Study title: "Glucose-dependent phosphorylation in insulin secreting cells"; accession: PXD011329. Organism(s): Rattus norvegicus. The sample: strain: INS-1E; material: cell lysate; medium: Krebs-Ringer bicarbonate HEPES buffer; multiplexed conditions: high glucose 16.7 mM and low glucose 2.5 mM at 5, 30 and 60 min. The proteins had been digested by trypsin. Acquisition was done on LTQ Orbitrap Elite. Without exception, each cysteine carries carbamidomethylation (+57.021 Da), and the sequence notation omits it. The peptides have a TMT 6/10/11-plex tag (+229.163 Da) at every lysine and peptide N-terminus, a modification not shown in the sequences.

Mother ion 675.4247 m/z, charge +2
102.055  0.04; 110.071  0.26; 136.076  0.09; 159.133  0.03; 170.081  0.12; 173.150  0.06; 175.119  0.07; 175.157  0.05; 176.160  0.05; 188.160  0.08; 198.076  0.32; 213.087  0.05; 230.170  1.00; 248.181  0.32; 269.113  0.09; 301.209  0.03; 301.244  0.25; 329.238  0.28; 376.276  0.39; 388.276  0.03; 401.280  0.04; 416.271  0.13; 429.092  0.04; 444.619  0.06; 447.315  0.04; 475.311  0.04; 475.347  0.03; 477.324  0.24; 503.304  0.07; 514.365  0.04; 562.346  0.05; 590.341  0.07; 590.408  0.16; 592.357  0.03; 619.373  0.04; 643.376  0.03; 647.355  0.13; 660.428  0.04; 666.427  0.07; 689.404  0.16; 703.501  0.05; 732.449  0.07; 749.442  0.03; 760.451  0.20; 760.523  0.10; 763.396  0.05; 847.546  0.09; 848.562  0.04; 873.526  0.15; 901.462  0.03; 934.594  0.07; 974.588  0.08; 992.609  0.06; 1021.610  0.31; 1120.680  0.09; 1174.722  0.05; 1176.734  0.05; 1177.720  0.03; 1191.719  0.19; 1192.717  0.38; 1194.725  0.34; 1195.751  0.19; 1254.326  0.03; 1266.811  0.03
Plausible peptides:
  VSSSGLLTK: high, 99%
Modifications: only the fixed ones
Error: +1.2 ppm
Backbone bonds with an ion: 8 of 8
Protein: von Willebrand factor A domain-containing protein 5A (Vwa5al1, D4A1U8)
Residues: 119-127
Species: Rattus norvegicus
Neutral mass: 1348.835 Da
Annotated peaks:
102.055  0.04 ?; 110.071  0.26 ?; 136.076  0.09 ?; 159.133  0.03 ?; 170.081  0.12 ?; 173.150  0.06 ?; 175.119  0.07 ?; 175.157  0.05 ?; 176.160  0.05 ?; 188.160  0.08 ?; 198.076  0.32 ?; 213.087  0.05 ?; 230.170  1.00 tag ion; 248.181  0.32 ?; 269.113  0.09 ?; 301.209  0.03 ?; 301.244  0.25 a1; 329.238  0.28 b1; 376.276  0.39 y1; 388.276  0.03 a2; 401.280  0.04 ?; 416.271  0.13 b2; 429.092  0.04 ?; 444.619  0.06 ?; 447.315  0.04 ?; 475.311  0.04 a3; 475.347  0.03 ?; 477.324  0.24 y2; 503.304  0.07 b3; 514.365  0.04 ?; 562.346  0.05 ?; 590.341  0.07 b4; 590.408  0.16 y3; 592.357  0.03 ?; 619.373  0.04 ?; 643.376  0.03 ?; 647.355  0.13 b5; 660.428  0.04 ?; 666.427  0.07 p-H2O(2+); 689.404  0.16 ?; 703.501  0.05 y4; 732.449  0.07 ?; 749.442  0.03 ?; 760.451  0.20 ?; 760.523  0.10 y5; 763.396  0.05 ?; 847.546  0.09 y6; 848.562  0.04 ?; 873.526  0.15 b7; 901.462  0.03 ?; 934.594  0.07 ?; 974.588  0.08 ?; 992.609  0.06 ?; 1021.610  0.31 y8; 1120.680  0.09 ?; 1174.722  0.05 ?; 1176.734  0.05 ?; 1177.720  0.03 ?; 1191.719  0.19 ?; 1192.717  0.38 ?; 1194.725  0.34 ?; 1195.751  0.19 ?; 1254.326  0.03 ?; 1266.811  0.03 ?